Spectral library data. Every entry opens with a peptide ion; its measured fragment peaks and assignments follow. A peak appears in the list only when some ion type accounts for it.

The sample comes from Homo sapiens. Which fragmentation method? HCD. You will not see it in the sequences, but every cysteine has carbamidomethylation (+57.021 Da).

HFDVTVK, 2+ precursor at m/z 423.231
<pre>
[110.072, 100] [imm. H]
[120.081, 17] [imm. F]
[129.103, 60] [y1-H2O]
[130.087, 49] [y1-NH3]
[147.114, 64] [y1]
[215.140, 5] [y4-NH3++]
[246.182, 15] [y2]
[257.140, 32] [a2]
[285.136, 36] [b2]
[347.230, 14] [y3]
[382.153, 15] [b3-H2O]
[400.163, 26] [b3]
[446.296, 12] [y4]
[463.221, 11] [internal FDVT]
[471.237, 5] [a4]
[499.233, 31] [b4]
[561.327, 15] [y5]
[582.269, 57] [b5-H2O]
[600.280, 30] [b5]
[671.351, 4] [a6]
[681.334, 12] [b6-H2O]
[699.347, 5] [b6]
[708.396, 37] [y6]
</pre>
Confidence: confident

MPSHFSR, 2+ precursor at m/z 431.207
<pre>
[110.072, 11] [imm. H]
[157.098, 5] [internal PS-CO]
[175.119, 15] [y1]
[185.092, 6] [internal PS]
[201.106, 10] [a2]
[225.099, 9] [internal SH]
[229.100, 5] [b2]
[262.151, 10] [y2]
[273.643, 42] [y4++]
[308.154, 13] [y5-H2O++]
[316.132, 6] [b3]
[317.160, 24] [y5++]
[322.151, 8] [internal PSH]
[356.681, 9] [y6-H2O++]
[365.686, 88] [y6++]
[372.166, 5] [internal SHF]
[409.220, 36] [y3]
[422.199, 5] [p-H2O++]
[422.698, 5] [p-H2O++ 13C]
[546.280, 37] [y4]
[615.301, 6] [y5-H2O]
[616.290, 5] [y5-NH3]
[633.311, 85] [y5]
[712.353, 6] [y6-H2O]
[730.364, 100] [y6]
</pre>
Confidence: confident